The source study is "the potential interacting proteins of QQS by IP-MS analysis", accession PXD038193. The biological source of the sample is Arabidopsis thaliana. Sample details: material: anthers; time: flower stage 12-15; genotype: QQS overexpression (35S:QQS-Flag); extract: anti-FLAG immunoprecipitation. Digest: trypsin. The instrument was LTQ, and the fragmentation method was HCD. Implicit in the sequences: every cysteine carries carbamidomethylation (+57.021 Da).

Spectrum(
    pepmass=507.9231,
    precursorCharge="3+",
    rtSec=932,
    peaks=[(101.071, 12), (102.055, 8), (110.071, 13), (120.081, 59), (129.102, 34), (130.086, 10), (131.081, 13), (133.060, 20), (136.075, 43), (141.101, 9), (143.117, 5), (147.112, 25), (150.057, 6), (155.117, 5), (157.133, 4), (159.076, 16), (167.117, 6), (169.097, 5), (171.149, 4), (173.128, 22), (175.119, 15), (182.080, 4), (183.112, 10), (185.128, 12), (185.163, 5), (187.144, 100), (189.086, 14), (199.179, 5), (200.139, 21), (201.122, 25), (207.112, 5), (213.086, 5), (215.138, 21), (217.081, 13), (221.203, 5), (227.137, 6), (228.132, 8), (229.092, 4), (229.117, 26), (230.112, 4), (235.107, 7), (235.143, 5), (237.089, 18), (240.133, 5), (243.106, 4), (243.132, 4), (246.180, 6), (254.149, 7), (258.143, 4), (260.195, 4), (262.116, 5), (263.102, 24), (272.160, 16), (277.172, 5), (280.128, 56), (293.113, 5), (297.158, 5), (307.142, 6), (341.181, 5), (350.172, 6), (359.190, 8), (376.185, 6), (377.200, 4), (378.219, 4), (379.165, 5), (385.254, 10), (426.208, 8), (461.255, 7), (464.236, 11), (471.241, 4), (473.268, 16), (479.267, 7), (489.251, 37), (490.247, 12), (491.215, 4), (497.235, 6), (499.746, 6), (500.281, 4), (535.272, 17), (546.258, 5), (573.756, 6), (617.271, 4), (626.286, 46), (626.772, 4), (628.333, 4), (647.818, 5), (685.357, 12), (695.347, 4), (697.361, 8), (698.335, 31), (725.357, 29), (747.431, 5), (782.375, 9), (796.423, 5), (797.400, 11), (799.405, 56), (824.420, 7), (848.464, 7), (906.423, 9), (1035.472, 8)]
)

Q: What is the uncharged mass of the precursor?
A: Evaluating 3 × (m/z − 1.00728) gives 1520.747 Da.

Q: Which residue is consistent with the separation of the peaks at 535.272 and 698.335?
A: Spacing 163.063 -> tyrosine (Y), residue mass 163.063.

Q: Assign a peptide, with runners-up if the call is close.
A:
#1 RPGDAEVVYASTEK, probability 99%

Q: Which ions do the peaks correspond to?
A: y1 at 147.11, y3 at 377.20, y4 at 464.24, y5 at 535.27, y6 at 698.34, y7 at 797.40, b4 at 426.21, b6 at 626.29, b7 at 725.36, b8 at 824.42, y1-H2O at 129.10, y1-NH3 at 130.09, y2-H2O at 258.14, y3-H2O at 359.19, a7 at 697.36, a8 at 796.42, imm(E) at 102.06, imm(Y) at 136.08

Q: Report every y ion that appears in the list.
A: y1, y3, y4, y5, y6 and y7.